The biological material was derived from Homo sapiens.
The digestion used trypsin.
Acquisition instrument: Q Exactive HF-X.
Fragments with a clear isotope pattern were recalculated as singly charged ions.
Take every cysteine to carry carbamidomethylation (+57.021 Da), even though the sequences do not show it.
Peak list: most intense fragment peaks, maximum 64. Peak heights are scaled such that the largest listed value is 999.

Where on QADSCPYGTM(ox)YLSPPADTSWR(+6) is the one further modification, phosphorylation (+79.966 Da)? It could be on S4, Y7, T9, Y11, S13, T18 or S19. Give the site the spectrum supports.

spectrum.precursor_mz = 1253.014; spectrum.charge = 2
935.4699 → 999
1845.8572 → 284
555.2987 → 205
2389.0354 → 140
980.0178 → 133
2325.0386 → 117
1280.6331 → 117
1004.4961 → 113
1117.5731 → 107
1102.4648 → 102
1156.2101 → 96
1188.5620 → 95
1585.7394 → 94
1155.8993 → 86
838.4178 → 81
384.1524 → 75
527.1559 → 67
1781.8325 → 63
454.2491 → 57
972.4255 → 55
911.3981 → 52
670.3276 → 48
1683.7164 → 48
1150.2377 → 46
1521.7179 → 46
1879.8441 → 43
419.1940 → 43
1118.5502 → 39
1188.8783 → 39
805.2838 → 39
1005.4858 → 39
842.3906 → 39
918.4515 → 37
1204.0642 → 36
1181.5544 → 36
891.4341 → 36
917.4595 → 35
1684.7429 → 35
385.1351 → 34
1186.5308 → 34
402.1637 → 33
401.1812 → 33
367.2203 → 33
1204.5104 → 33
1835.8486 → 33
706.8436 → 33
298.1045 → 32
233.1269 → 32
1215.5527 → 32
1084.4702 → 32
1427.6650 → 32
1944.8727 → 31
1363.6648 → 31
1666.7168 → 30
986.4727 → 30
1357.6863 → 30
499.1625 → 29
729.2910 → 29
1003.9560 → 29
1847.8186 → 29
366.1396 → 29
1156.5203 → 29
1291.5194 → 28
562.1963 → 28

A fit to y9 at 1102.4648 and y10 at 1215.5527 is obtained with S13 and not with Y11. For y9 at 1102.4648 and y10 at 1215.5527, S13 gives a match and placement on T9 gives none. Modification at S13 explains y4 at 555.2987, y7 at 838.4178 and y8 at 935.4699; modification at T18 does not. The modification is assigned to S13: QADSCPYGTM(ox)YLS(ph)PPADTSWR(+6).

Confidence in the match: 99%
Annotation: [(367.22, "y2"), (454.25, "y3"), (555.30, "y4"), (670.33, "y5"), (838.42, "y7"), (935.47, "y8"), (1102.46, "y9"), (1215.55, "y10"), (1683.72, "y14"), (972.43, "y16++"), (402.16, "b4"), (562.20, "b5"), (917.46, "y8-H2O"), (918.45, "y8-NH3"), (1004.50, "y9-H3PO4"), (1084.47, "y9-H2O"), (1117.57, "y10-H3PO4"), (1280.63, "y11-H3PO4"), (1427.67, "y12-H3PO4"), (1585.74, "y14-H3PO4"), (1845.86, "y16-H3PO4"), (1879.84, "y16-CH4SO"), (298.10, "b3-NH3"), (384.15, "b4-H2O"), (385.14, "b4-NH3"), (805.28, "b7-NH3"), (419.19, "int. PYGT"), (729.29, "int. PYGTM(ox)Y")]